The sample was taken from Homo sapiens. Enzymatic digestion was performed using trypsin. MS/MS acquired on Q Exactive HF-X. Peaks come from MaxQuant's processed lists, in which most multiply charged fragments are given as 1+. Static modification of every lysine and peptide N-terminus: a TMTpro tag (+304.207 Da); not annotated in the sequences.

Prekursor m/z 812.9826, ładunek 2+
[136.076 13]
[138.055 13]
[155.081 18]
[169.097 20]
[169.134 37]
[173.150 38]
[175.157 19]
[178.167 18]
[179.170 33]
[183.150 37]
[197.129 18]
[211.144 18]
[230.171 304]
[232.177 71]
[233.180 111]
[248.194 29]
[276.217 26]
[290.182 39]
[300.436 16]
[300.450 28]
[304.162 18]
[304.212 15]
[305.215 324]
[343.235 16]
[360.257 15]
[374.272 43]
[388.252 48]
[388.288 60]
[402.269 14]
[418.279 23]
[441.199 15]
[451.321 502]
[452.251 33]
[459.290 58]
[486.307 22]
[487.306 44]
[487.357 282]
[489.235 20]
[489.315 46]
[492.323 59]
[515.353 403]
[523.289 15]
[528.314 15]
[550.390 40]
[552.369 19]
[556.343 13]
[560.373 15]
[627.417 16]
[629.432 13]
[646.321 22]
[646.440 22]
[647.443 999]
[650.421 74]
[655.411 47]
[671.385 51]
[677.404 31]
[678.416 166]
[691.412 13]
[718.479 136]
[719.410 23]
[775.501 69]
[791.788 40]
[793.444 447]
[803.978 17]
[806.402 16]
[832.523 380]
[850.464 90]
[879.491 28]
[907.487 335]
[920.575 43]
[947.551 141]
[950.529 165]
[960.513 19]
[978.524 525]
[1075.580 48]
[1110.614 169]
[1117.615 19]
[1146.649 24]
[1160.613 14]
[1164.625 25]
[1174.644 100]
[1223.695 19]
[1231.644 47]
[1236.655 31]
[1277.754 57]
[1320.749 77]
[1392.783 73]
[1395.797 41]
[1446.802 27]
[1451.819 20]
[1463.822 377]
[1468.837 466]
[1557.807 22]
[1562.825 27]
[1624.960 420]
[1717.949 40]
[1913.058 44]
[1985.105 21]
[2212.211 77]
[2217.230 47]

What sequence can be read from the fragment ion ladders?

For the precursor at m/z 812.9826 in charge state 2+, the neutral mass is 1623.951 Da.

y ladder from the C-terminus, baseline water + proton = 19.018:
y1 451.321: +432.303 = K(+304.21)
y2 550.390: +99.069 = V
y3 647.443: +97.053 = P
y4 718.479: +71.036 = A
y5 775.501: +57.022 = G
y6 832.523: +57.022 = G
y7 947.551: +115.028 = D
y8 1110.614: +163.063 = Y
y9 1223.695: +113.081 = L/I
Step from the last y ion to MH+: 401.26 = P with the terminal +304.21

Take a proton (1.007) as the start and read the b series from the N-terminus:
b1 402.269: +401.262 = P with the terminal +304.21
b2 515.353: +113.084 = L/I
b3 678.416: +163.063 = Y
b4 793.444: +115.028 = D
b5 850.464: +57.020 = G
b6 907.487: +57.023 = G
b7 978.524: +71.037 = A
b8 1075.580: +97.056 = P
b9 1174.644: +99.064 = V
Gap from the last b ion to MH+ - H2O: 432.30 = K(+304.21)

The sequence assigned to this spectrum is PIYDGGAPVK, and its computed mass is 1623.948 Da. Note that the steps do not separate L from I.

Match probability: 99%
Interpreted peaks: 451.321: y1+, 550.390: y2+, 647.443: y3+, 718.479: y4+, 775.501: y5+, 388.252: y5++, 832.523: y6+, 947.551: y7+, 1110.614: y8+, 1223.695: y9+, 402.269: b1+, 515.353: b2+, 678.416: b3+, 793.444: b4+, 850.464: b5+, 907.487: b6+, 978.524: b7+, 1075.580: b8+, 1174.644: b9+, 629.432: y3-H2O+, 960.513: b7-H2O+, 374.272: a1+, 487.357: a2+, 650.421: a3+, 879.491: a6+, 950.529: a7+, 1146.649: a9+, 803.978: precursor-H2O++, 1624.960: precursor+, 169.097: internal AP, 169.134: internal PV-CO, 197.129: internal PV, 136.076: imm Y, 305.215: intact tag